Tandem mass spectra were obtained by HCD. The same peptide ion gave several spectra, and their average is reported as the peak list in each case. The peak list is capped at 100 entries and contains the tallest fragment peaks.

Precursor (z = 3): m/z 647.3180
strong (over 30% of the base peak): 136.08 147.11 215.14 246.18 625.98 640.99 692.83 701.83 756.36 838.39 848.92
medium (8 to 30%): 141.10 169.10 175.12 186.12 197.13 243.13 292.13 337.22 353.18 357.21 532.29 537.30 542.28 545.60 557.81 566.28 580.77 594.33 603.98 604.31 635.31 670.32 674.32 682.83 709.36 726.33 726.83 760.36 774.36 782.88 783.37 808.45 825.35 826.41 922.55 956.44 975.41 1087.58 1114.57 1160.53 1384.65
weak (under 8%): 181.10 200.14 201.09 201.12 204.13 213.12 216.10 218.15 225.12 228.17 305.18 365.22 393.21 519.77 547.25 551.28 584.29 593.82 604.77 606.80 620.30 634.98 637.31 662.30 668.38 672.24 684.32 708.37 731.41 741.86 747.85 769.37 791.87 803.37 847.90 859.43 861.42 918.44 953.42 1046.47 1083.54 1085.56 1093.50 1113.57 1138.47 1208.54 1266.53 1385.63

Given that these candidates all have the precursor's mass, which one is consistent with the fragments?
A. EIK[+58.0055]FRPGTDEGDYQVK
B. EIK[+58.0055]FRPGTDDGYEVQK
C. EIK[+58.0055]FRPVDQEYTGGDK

EIK[+58.0055]FRPGTDEGDYQVK, listed as A. Per candidate, the matched b and y ions number 11 for A, 8 for B and 7 for C.

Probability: 99%
Peak labels:
ion	m/z
imm(Y)	136.08
y1	147.11
a2	215.14
b2-H2O	225.12
y2-H2O	228.17
b2	243.13
y2	246.18
y3-NH3	357.21
y4	537.30
y15 3+	604.31
y11 2+	604.77
y12-NH3 2+	674.32
y12 2+	682.83
y13-NH3 2+	747.85
y13 2+	756.36
y7	838.39
b14 2+	847.90
y8	953.42
y10-H2O	1093.50
y11	1208.54
b12-H2O	1385.63